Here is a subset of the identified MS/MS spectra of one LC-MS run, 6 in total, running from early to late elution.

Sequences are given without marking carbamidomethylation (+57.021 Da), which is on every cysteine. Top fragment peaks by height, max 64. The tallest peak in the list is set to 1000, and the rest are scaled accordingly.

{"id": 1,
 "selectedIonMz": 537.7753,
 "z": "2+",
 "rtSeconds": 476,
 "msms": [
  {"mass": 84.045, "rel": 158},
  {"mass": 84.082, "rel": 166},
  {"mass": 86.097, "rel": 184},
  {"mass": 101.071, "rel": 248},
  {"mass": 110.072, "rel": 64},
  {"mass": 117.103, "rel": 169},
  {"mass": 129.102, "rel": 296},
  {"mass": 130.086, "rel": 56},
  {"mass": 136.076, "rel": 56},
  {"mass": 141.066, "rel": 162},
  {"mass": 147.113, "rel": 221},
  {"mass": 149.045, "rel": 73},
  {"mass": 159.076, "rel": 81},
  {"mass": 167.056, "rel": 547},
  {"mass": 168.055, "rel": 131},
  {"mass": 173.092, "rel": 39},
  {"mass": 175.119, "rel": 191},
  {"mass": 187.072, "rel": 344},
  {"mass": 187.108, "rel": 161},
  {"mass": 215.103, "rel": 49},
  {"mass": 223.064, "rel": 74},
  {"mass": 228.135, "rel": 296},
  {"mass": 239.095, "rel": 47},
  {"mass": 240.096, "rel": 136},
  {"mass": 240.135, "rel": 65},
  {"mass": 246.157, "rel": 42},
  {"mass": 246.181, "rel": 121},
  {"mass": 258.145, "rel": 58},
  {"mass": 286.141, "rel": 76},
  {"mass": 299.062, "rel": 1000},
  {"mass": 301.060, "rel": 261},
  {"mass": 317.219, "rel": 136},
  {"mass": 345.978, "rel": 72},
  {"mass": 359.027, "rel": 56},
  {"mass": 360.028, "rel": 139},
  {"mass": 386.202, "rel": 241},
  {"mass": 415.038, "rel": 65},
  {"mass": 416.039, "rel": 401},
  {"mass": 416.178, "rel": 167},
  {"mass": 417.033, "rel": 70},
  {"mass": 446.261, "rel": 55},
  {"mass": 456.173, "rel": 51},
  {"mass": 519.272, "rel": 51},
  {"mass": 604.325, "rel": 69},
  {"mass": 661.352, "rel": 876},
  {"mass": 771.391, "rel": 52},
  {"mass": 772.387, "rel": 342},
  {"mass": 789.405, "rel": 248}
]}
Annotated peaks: 147.113 y1 +K; 246.181 y2 +V; 317.219 y3 +A; 446.261 y4 +E; 604.325 y6 +SA; 661.352 y7 +G; 789.405 y8 +Q; 187.072 b2 +AD; 286.141 b3 +V; 129.102 y1-H2O; 130.086 y1-NH3; 772.387 y8-NH3; 386.202 y8-H2O++; 159.076 a2; 258.145 a3; 84.045 imm(E-H2O); 84.082 imm(K-NH3); 101.071 imm(Q)
Plausible peptides:
  ADVQGSAEAVK	0.99

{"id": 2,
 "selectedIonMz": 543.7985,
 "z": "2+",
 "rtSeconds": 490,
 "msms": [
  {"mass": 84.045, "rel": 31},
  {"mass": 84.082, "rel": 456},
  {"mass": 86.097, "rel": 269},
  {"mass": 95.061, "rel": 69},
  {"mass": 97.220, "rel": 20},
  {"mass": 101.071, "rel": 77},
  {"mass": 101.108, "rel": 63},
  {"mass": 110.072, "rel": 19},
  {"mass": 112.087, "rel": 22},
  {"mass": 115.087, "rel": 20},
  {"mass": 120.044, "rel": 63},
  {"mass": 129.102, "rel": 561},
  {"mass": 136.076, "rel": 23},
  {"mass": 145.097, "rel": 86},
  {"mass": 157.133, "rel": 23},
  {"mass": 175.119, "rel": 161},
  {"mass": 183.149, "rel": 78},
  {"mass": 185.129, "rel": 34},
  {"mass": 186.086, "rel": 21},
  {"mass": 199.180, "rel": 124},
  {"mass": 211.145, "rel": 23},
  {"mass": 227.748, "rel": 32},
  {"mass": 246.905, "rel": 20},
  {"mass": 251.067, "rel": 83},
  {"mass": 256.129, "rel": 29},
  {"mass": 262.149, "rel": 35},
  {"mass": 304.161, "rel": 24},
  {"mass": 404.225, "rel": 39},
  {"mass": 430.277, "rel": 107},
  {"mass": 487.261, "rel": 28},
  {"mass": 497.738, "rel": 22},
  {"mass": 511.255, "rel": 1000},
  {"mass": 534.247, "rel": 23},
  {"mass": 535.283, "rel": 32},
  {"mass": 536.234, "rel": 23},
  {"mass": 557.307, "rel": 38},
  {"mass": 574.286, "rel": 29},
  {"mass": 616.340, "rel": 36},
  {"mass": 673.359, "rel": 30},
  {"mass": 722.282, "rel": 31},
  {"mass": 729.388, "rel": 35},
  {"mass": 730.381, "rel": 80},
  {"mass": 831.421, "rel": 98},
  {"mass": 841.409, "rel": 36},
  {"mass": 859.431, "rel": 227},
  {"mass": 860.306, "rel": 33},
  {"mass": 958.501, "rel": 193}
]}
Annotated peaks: 175.119 y1 +R; 430.277 y4 +ALA; 616.340 y6 +AD; 730.381 y7 +N; 859.431 y8 +E; 958.501 y9 +V; 841.409 y8-H2O; 211.145 b2-NH3; 101.108 a1; 535.283 p-NH3++; 84.045 imm(E-H2O); 84.082 imm(K-NH3); 86.097 imm(L/I); 112.087 imm(R-NH3)
Plausible peptides:
  KVENADALAR	0.99

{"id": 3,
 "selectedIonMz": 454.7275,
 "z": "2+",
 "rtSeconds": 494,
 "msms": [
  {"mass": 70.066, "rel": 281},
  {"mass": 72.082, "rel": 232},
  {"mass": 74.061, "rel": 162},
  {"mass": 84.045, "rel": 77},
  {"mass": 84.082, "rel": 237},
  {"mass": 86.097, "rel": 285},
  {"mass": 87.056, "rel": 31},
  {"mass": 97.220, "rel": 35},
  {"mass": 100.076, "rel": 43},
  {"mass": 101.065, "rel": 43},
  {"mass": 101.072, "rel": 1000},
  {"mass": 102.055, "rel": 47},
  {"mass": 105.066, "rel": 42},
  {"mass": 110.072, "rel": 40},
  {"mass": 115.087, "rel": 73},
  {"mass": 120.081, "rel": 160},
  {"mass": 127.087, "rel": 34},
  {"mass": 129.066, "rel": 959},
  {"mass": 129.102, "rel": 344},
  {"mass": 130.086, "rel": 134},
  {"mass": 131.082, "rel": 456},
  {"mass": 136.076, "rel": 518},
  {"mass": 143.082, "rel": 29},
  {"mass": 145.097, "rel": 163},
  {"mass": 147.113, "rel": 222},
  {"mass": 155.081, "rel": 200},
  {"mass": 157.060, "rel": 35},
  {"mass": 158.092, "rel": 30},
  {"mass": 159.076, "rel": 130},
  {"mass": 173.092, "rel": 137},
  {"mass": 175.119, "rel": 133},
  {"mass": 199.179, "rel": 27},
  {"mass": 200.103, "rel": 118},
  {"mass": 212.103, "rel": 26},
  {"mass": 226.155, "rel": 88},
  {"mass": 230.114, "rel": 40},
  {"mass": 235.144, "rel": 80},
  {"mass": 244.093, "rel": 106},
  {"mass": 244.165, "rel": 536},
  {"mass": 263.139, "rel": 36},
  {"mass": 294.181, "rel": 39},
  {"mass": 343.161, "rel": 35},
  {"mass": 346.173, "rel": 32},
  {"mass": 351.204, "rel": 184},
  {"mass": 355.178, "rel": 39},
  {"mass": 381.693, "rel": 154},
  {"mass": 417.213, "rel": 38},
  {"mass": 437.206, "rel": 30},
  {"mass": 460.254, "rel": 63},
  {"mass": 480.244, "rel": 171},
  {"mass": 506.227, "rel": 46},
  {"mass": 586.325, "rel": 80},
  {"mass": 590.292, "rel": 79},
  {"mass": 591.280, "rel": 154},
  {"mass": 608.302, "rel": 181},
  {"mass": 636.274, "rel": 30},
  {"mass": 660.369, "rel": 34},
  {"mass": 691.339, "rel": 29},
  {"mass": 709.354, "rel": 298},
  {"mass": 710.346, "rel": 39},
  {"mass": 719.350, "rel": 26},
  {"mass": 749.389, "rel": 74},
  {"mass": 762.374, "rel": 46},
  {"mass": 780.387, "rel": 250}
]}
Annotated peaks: 147.113 y1 +K; 294.181 y2 +F; 351.204 y3 +G; 480.244 y4 +E; 608.302 y5 +Q; 709.354 y6 +T; 355.178 y6++; 780.387 y7 +A; 129.066 b2 +GA; 200.103 b3 +A; 129.102 y1-H2O; 130.086 y1-NH3; 590.292 y5-H2O; 591.280 y5-NH3; 691.339 y6-H2O; 346.173 y6-H2O++; 762.374 y7-H2O; 381.693 y7-H2O++; 417.213 y8-H2O++; 101.072 a2; 115.087 AA-CO internal; 143.082 AA internal; 145.097 AT-CO internal; 155.081 AT-H2O internal; 173.092 AT internal; 212.103 TQ-H2O internal; 230.114 TQ internal; 74.061 imm(T); 84.045 imm(E-H2O); 84.082 imm(K-NH3); 102.055 imm(E); 120.081 imm(F)
Plausible peptides:
  GAATQEGFK	0.99

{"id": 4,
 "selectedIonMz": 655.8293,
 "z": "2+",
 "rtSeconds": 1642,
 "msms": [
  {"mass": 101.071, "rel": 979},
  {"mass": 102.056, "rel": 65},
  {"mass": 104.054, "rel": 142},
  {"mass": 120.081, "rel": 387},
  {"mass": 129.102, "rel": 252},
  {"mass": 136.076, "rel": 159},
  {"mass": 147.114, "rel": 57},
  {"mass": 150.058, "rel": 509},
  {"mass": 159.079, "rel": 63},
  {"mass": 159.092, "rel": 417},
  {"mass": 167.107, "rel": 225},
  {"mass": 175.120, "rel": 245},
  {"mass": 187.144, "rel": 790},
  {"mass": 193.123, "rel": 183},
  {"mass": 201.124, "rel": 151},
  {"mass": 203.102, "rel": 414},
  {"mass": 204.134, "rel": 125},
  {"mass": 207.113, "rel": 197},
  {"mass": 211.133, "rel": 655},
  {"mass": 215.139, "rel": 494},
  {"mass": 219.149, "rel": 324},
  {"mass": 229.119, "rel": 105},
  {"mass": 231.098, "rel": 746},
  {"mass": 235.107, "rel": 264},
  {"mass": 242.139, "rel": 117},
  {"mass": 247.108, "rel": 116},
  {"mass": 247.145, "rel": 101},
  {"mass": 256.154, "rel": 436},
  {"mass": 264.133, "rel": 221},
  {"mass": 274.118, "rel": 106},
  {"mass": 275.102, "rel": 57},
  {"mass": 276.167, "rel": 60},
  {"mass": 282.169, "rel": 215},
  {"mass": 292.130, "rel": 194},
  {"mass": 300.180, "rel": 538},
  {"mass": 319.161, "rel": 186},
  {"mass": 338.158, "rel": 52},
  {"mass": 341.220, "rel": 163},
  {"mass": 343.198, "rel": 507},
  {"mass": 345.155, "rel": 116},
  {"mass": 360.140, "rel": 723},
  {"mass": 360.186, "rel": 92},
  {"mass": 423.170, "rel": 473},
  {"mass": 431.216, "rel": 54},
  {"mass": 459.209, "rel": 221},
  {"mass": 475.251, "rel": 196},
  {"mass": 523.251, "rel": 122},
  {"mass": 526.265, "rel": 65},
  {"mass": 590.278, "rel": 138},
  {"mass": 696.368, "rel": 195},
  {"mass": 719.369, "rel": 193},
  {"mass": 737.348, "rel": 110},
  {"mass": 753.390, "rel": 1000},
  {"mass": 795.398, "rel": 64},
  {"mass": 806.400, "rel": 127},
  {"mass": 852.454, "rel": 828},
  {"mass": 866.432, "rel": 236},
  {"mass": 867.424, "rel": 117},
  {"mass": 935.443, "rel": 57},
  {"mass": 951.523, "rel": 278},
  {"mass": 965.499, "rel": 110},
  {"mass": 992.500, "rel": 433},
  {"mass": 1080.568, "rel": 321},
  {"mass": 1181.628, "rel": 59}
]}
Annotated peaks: 175.120 y1 +R; 276.167 y2 +T; 526.265 y4 +SY; 696.368 y6 +GL; 753.390 y7 +G; 852.454 y8 +V; 951.523 y9 +V; 1080.568 y10 +E; 231.098 b2 +TE; 360.140 b3 +E; 459.209 b4 +V; 203.102 a2; 431.216 a4; 102.056 imm(E); 136.076 imm(Y)
Plausible peptides:
  TEEVVGGLSYTR	0.90

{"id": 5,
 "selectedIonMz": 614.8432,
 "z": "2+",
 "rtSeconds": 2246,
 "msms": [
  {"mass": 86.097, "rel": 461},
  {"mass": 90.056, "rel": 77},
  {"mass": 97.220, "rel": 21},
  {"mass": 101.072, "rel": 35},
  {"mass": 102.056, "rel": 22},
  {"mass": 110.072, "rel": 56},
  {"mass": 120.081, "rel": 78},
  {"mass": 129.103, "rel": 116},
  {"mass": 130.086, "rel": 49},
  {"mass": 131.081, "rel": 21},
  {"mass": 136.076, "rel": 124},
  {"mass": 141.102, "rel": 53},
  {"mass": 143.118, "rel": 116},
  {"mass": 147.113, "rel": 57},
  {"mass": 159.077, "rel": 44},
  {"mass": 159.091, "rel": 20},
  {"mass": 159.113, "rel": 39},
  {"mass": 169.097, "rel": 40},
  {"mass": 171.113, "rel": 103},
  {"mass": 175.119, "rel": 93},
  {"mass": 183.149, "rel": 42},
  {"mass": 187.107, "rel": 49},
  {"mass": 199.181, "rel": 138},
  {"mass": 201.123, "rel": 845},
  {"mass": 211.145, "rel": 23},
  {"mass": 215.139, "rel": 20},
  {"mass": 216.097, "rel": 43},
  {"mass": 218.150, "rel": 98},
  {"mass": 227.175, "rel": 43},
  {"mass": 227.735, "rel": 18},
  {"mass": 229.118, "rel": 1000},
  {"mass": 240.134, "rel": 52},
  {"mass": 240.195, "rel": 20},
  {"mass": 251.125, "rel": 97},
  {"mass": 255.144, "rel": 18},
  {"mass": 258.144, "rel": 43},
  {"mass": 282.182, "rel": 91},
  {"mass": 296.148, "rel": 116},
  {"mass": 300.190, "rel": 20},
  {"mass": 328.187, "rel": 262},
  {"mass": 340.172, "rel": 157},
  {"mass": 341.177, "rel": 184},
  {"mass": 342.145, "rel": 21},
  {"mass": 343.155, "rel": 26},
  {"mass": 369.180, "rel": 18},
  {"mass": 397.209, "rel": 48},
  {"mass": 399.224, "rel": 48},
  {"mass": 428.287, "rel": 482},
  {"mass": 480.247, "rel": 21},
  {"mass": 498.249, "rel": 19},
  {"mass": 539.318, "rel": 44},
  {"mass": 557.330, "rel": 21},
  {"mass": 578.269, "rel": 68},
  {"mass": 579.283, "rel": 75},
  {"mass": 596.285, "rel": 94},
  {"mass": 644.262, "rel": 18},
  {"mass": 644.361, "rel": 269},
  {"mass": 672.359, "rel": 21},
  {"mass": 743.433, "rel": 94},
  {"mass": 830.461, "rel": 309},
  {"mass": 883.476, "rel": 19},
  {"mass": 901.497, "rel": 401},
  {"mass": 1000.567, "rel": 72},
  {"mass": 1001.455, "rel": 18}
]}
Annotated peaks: 147.113 y1 +K; 218.150 y2 +A; 428.287 y4 +PL; 557.330 y5 +E; 644.361 y6 +S; 743.433 y7 +V; 830.461 y8 +S; 901.497 y9 +A; 1000.567 y10 +V; 229.118 b2 +DL; 328.187 b3 +V; 399.224 b4 +A; 672.359 b7 +SVS; 129.103 y1-H2O; 130.086 y1-NH3; 539.318 y5-H2O; 201.123 a2; 300.190 a3; 131.081 AS-CO internal; 143.118 VA-CO internal; 159.077 AS internal; 159.113 SV-CO internal; 169.097 SV-H2O internal; 171.113 VA internal; 183.149 PL-CO internal; 187.107 SV internal; 211.145 PL internal; 240.134 VAS-H2O internal; 258.144 VAS internal; 282.182 PLA internal; 86.097 imm(L/I); 102.056 imm(E)
Plausible peptides:
  DLVASVSEPLAK	0.99

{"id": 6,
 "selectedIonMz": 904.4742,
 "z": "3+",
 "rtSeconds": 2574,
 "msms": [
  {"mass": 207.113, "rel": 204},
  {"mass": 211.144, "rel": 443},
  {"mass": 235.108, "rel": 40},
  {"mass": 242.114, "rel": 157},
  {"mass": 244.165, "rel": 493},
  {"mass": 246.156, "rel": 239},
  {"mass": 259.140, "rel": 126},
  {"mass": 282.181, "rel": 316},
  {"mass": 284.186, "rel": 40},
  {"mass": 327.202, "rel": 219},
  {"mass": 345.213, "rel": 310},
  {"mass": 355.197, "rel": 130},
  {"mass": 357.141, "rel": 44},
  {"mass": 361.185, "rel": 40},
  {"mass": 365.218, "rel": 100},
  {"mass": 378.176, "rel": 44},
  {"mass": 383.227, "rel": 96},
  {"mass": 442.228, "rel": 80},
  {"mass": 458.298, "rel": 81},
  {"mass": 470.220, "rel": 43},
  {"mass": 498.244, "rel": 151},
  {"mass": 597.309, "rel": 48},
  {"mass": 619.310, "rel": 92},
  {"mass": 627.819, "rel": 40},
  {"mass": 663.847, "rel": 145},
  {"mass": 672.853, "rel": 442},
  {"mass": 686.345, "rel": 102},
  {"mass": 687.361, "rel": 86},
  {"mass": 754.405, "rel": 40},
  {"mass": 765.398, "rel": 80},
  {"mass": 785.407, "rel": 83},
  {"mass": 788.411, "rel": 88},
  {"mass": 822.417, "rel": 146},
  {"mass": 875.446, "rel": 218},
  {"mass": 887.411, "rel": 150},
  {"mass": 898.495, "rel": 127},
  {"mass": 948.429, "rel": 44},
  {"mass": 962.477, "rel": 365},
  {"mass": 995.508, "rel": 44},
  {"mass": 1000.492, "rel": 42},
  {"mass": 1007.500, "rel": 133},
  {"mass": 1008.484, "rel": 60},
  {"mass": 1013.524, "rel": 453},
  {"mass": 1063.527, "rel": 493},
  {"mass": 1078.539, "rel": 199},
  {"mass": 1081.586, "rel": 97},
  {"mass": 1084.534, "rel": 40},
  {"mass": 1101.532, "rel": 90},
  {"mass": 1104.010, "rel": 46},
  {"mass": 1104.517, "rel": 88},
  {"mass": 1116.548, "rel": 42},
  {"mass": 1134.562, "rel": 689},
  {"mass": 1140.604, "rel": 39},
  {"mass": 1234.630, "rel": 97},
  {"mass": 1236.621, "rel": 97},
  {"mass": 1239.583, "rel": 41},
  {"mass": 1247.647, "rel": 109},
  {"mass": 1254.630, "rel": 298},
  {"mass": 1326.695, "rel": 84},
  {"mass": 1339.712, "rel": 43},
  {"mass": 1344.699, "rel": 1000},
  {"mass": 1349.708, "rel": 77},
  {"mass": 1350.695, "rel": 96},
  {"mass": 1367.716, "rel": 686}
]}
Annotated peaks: 244.165 y2 +PK; 345.213 y3 +T; 458.298 y4 +I; 687.361 y6 +ND; 788.411 y7 +T; 875.446 y8 +S; 962.477 y9 +S; 1063.527 y10 +T; 1134.562 y11 +A; 1247.647 y12 +I; 1344.699 y13 +P; 672.853 y13++; 686.345 b7; 785.407 b8 +V; 898.495 b9 +L; 1013.524 b10 +D; 1254.630 b13 +PSG; 627.819 b13++; 1367.716 b14 +I; 1234.630 b25++; 327.202 y3-H2O; 1116.548 y11-H2O; 1326.695 y13-H2O; 663.847 y13-H2O++; 211.144 b2-NH3; 995.508 b10-H2O; 1236.621 b13-H2O; 619.310 b13-NH3++; 1349.708 b14-H2O; 1350.695 b14-NH3; 1339.712 a14; 242.114 PSG internal; 282.181 PIA internal; 355.197 PSGI internal; 357.141 DPSG internal; 383.227 PIAT internal; 442.228 NVLD internal
Plausible peptides:
  VKDGTANVLDPSGIPIATSSTNDITPK	0.99
Probable co-eluting peptide: AYGGGVFFQEGSNYGVAGQGPAVHDAR [z=3] - 235.108 b2; 246.156 y2; 361.185 y3; 498.244 y4; 597.309 y5; 765.398 y7; 822.417 y8; 1007.500 y10; 1078.539 y11

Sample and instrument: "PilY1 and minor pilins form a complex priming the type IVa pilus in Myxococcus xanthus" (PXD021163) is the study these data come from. The sample was sourced from Myxococcus xanthus DK 1622. Experimental condition: strain: DK1622 derivative. The peptides result from digestion with trypsin. Spectra from Q Exactive.